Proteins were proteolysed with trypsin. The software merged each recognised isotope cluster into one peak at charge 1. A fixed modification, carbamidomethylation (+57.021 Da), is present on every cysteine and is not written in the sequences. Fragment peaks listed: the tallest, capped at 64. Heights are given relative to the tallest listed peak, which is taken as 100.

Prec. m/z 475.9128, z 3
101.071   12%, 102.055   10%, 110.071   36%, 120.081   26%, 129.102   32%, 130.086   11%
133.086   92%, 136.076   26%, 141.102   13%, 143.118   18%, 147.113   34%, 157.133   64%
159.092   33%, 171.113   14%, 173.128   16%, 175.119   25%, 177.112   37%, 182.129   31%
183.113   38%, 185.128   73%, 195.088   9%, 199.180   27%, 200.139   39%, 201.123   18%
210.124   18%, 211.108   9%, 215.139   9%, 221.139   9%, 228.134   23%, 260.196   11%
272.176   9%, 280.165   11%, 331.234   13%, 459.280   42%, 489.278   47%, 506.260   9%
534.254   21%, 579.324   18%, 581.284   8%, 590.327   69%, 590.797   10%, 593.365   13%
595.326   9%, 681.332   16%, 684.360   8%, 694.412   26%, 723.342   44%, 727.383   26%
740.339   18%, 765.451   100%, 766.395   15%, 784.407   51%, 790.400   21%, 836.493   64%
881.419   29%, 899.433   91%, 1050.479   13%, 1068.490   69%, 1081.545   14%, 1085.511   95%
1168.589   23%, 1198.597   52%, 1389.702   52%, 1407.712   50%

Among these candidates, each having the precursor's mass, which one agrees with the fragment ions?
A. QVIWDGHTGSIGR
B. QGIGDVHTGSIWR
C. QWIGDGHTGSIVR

A
Matched ions (b and y): 9 for A, 1 for B and 1 for C.

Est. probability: 99%
Marked peaks: 1085.511 (y10), 899.433 (y9), 590.327 (y6), 1068.490 (y10-NH3), 1198.597 (y11), 784.407 (y8), 489.278 (y5), 200.139 (a2), 110.071 (immonium H), 159.092 (immonium W), 881.419 (y9-H2O), 727.383 (y7), 175.119 (y1), 228.134 (b2), 534.254 (y10-H2O^2), 210.124 (b2-H2O), 681.332 (b6-H2O), 766.395 (y8-H2O), 101.071 (a1), 590.797 (y11-H2O^2), 211.108 (b2-NH3)